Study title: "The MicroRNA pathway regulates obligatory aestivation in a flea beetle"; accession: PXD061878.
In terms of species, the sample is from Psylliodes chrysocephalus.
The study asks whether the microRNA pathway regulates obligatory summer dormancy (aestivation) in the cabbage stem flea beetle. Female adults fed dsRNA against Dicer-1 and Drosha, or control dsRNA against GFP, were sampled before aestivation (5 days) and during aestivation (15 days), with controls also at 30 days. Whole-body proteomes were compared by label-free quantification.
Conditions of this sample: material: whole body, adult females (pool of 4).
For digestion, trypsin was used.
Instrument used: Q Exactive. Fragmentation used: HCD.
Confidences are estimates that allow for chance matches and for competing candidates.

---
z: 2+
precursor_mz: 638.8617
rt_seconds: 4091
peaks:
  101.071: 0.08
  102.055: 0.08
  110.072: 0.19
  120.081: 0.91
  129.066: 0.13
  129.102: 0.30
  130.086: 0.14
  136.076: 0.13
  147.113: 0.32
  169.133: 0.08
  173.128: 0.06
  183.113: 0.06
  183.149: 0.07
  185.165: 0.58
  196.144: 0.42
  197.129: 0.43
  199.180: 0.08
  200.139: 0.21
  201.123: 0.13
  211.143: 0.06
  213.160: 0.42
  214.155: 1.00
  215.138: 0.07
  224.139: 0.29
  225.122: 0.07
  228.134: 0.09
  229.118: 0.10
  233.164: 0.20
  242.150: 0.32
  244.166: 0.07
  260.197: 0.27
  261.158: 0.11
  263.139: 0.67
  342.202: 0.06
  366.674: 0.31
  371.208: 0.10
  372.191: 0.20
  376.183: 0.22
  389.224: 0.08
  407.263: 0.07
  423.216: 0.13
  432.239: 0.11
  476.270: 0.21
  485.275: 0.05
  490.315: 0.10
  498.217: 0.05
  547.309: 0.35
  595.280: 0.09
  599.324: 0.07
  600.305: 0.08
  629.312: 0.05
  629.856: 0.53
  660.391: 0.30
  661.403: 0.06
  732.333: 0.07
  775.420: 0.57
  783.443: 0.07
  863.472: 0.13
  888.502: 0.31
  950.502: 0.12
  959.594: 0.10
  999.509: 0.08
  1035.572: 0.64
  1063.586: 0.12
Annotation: 101.071 (a1+); 102.055 (imm. E); 120.081 (imm. F); 129.102 (y1-H2O+); 130.086 (y1-NH3+); 147.113 (y1+); 201.123 (int LD-CO); 214.155 (a2+); 224.139 (b2-H2O+); 225.122 (b2-NH3+); 229.118 (int LD); 233.164 (int IF-CO); 242.150 (b2+); 260.197 (y2+); 261.158 (int IF); 342.202 (int LDI); 371.208 (b3-H2O+); 372.191 (b3-NH3+); 476.270 (y4+); 485.275 (b4-NH3+); 547.309 (y5+); 599.324 (b5-H2O+); 600.305 (b5-NH3+); 629.856 (parent-H2O++); 660.391 (y6+); 775.420 (y7+); 783.443 (b7-H2O+); 888.502 (y8+); 999.509 (b9-H2O+); 1035.572 (y9+)
Proposed peptides:
- QIFLDIASELK	0.99
Mods: none | Mass error: +1.1 ppm | From protein: Vitellogenin domain-containing protein (PSYICH_LOCUS4632, A0A9P0G871) | Species: Psylliodes chrysocephalus
Another precursor seems to contribute: VLLSPEMVFIK [z=2] - 213.160 (b2+); 407.263 (y3+); 863.472 (y7+); 950.502 (y8+); 1063.586 (y9+)